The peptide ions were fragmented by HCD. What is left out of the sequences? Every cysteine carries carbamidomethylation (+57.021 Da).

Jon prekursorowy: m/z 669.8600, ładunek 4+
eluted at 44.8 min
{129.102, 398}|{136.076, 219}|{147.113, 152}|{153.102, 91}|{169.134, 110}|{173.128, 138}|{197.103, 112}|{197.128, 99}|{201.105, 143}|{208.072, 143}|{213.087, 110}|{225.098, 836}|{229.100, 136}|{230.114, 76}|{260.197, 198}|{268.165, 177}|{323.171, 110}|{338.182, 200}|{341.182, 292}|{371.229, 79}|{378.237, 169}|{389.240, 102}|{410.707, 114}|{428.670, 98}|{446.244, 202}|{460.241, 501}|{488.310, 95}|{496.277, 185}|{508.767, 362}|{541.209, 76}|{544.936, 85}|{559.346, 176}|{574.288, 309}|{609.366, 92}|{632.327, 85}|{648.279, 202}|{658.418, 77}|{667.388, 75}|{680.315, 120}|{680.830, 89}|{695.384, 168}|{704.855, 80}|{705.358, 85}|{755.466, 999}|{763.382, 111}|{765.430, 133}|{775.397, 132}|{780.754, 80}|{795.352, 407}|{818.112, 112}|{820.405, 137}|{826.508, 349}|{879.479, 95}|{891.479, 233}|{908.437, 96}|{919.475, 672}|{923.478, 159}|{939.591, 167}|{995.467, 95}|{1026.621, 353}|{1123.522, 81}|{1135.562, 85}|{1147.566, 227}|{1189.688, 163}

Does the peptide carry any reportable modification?
No modifications to list.

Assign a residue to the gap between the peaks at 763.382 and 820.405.
Difference 57.023, in line with glycine (G) (residue mass 57.021).

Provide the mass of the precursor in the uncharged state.
(m/z − 1.00728) × 4 = 2675.411 Da.

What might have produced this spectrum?
SHLGRPDGVPMPDKYSLAPVAVELK
P(correct): 99%

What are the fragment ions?
147.113: y1
260.197: y2
389.240: y3
488.310: y4
559.346: y5
658.418: y6
755.466: y7
378.237: y7²⁺
826.508: y8
939.591: y9
1026.621: y10
1189.688: y11
765.430: y14²⁺
879.479: y16²⁺
818.112: y23³⁺
225.098: b2
338.182: b3
763.382: b7
820.405: b8
410.707: b8²⁺
919.475: b9
460.241: b9²⁺
508.767: b10²⁺
1147.566: b11
574.288: b11²⁺
129.102: y1-H2O
371.229: y3-H2O
197.103: a2
891.479: a9
169.134: VP-CO internal
197.128: VP internal
201.105: PM-CO internal
213.087: PD internal
229.100: PM internal
268.165: APV internal
341.182: PDK internal
496.277: PVAVE internal
136.076: imm(Y)